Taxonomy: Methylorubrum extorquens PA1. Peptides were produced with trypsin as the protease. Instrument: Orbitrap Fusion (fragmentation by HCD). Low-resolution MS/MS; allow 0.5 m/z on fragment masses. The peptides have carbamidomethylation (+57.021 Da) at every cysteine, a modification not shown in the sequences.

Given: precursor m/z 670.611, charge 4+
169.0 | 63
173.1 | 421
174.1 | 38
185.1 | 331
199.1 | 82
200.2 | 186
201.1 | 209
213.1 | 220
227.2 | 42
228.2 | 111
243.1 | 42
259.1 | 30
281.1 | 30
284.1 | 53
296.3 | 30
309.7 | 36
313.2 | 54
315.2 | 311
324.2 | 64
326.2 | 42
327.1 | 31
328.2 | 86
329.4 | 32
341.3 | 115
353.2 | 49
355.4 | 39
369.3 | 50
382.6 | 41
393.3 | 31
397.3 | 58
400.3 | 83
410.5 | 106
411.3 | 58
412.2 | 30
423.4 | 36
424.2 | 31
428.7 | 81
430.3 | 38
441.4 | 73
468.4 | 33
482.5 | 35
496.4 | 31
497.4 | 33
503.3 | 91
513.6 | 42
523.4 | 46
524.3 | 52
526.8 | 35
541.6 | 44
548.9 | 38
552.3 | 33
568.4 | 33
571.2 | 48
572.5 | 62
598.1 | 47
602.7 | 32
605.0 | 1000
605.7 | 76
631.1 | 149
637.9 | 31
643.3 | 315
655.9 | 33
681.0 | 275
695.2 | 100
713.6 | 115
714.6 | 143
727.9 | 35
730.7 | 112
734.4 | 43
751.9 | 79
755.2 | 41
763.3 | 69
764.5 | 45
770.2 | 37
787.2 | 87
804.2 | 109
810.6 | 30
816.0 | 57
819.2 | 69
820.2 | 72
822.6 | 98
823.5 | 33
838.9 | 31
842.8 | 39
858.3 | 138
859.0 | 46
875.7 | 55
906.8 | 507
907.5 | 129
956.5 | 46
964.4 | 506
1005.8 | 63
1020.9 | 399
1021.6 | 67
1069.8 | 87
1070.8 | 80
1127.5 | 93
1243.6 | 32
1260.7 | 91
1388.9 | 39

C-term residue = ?
Residue: lysine (K).

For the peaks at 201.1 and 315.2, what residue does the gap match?
gap=114.1; residue=asparagine (N); residue mass=114.0

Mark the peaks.
503.3 is y4, 1260.7 is y11, 631.1 is y11 2+, 695.2 is y12 2+ +K, 730.7 is y13 2+ +A, 787.2 is y14 2+ +L, 822.6 is y15 2+ +A, 858.3 is y16 2+ +A, 906.8 is y17 2+ +P, 605.0 is y17 3+, 964.4 is y18 2+ +D, 643.3 is y18 3+, 1020.9 is y19 2+ +L, 681.0 is y19 3+, 1069.8 is y20 2+ +V, 201.1 is b2 +SL, 315.2 is b3 +N, 173.1 is a2, 400.3 is a4

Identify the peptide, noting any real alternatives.
SLNLLVLDPAALAKPDEVSDDEARK (99%)

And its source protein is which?
Parvulin-like PPIase (KEC54_26695, A0AAX3WEU1), residues 234 to 258 (not unique: other genes encoding it, 1).

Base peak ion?
mz=605.0; ion=y17 3+; description=the last 17 residues (PAALAKPDEVSDDEARK), charge 3+

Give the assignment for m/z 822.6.
Peak at m/z 822.6, assigned y15 2+: the last 15 residues (ALAKPDEVSDDEARK), charge 2+.

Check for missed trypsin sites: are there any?
The peptide has 1, after R24.